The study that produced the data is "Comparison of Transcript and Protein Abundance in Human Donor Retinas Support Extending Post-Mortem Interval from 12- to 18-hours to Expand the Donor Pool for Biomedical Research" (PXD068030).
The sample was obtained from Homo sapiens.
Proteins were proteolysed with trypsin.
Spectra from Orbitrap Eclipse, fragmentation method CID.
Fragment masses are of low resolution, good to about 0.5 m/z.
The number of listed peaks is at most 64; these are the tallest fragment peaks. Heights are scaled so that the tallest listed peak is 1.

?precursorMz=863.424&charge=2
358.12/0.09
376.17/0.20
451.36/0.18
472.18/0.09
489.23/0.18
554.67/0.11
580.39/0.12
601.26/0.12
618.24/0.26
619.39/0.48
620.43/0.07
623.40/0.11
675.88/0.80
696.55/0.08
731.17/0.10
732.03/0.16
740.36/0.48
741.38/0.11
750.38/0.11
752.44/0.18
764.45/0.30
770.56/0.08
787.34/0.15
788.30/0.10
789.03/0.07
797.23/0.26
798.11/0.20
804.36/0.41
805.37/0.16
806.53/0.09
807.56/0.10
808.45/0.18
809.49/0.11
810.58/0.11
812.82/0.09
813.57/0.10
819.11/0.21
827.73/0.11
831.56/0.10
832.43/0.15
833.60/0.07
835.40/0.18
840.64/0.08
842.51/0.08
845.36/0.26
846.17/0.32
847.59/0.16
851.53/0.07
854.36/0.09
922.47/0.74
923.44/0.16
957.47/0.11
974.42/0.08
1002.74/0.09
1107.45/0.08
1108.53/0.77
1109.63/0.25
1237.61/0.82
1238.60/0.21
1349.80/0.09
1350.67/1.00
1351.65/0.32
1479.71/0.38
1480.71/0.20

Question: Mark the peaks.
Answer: 376.17 -> y3 | 489.23 -> y4 | 618.24 -> y5 | 804.36 -> y6 | 974.42 -> y8 | 623.40 -> b3 | 752.44 -> b4 | 922.47 -> b6 | 1108.53 -> b7 | 1237.61 -> b8 | 1350.67 -> b9 | 1479.71 -> b10 | 358.12 -> y3-H2O | 472.18 -> y4-NH3 | 601.26 -> y5-NH3 | 787.34 -> y6-NH3 | 957.47 -> y8-NH3 | 854.36 -> precursor-H2O++ | 805.37 -> y6 13C | 923.44 -> b6 13C | 1109.63 -> b7 13C | 1238.60 -> b8 13C | 1351.65 -> b9 13C | 1480.71 -> b10 13C

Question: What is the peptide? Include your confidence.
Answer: [TMTpro]-GFNEGLWEIENN - confident

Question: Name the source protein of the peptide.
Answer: Hepatoma-derived growth factor-related protein 3 (HDGFL3, Q9Y3E1), residues 80 to 91.

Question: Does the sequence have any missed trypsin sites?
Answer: No site was missed.

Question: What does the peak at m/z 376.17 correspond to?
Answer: m/z 376.17: y3, the last 3 residues (ENN), charge 1+.